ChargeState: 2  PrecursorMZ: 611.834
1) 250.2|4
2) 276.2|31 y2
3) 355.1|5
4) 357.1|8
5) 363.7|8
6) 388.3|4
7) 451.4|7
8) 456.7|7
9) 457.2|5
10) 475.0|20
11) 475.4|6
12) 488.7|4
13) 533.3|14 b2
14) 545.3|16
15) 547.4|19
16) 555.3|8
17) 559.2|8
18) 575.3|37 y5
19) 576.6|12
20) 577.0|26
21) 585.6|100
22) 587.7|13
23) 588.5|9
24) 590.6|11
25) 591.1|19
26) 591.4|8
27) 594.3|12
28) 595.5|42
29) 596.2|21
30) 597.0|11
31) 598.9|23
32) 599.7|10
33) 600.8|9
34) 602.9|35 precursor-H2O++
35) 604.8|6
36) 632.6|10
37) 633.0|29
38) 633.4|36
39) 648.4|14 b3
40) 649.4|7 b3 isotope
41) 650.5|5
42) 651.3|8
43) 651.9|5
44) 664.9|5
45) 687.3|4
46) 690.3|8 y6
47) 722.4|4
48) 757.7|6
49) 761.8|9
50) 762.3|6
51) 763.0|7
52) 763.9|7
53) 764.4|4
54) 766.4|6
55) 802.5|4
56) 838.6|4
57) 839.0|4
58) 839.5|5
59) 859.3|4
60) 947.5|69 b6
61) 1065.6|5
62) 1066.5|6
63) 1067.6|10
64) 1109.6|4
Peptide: [+304.2071]-LDDLADTR
Certainty: very likely
Alternatives: n/a
Chemical formula: C45[13C]7H88N12[15N]2O19 | Theoretical neutral mass: 1221.6526 Da | Matched intensity: 25% | Backbone bonds with an ion: 3 of 7 | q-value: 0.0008 | From protein: NLP/P60 family protein (KY5_2121c, A0A291Q5Z5) | Location: 165-172 | Protein's organism: Streptomyces formicae

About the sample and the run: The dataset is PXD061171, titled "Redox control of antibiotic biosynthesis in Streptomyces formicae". The sample was obtained from Streptomyces formicae. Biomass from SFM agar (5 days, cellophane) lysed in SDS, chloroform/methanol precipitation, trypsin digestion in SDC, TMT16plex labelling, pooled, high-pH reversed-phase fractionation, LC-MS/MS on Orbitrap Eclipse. Proteolysis: trypsin. Acquisition: CID on Orbitrap Eclipse. Fragments were measured at unit resolution, so match them within 0.5 m/z.